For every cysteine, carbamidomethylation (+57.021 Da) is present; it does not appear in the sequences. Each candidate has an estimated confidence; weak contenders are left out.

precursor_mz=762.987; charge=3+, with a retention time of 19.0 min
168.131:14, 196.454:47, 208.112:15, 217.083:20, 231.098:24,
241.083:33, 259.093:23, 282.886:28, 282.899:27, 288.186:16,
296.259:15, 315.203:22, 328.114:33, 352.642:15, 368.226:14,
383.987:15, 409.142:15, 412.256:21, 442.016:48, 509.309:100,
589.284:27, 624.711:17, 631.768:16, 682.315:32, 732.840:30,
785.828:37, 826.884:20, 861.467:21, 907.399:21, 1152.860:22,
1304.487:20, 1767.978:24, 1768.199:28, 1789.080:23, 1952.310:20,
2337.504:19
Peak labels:
y3 +PAK	315.203
y4 +P	412.256
y5 +P	509.309
y8 +TNH	861.467
y11 2+ +SDN	589.284
y13 2+ +AD	682.315
y14 2+ +T	732.840
y16 2+ +ST	826.884
b2 +EE	259.093
b2-H2O	241.083
b3-H2O	328.114
a2	231.098
ES internal	217.083
Candidate: EESECSTTADSDNTNHPPPAK, good
PTMs: only the fixed ones | Formula: C90H139N27O41S | Calculated mass: 2285.9342 Da | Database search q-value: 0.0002 | Protein match: Zinc finger protein 574 (znf574, A0A671W9J5) | Position in protein: 357-377 | Organism: Sparus aurata | Neutral mass: 2285.939 Da | Order not fixed by the main ion series: S3-C5, S6-T7, A9-D10, S11-N13, T14-H16, P19-K21

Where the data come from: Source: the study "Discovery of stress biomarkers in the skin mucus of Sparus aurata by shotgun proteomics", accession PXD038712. The biological material was derived from Sparus aurata. Recorded for this sample: material: skin mucus; treatment: hypoxia. The peptides come from proteins digested with trypsin. Spectra were acquired on Q Exactive.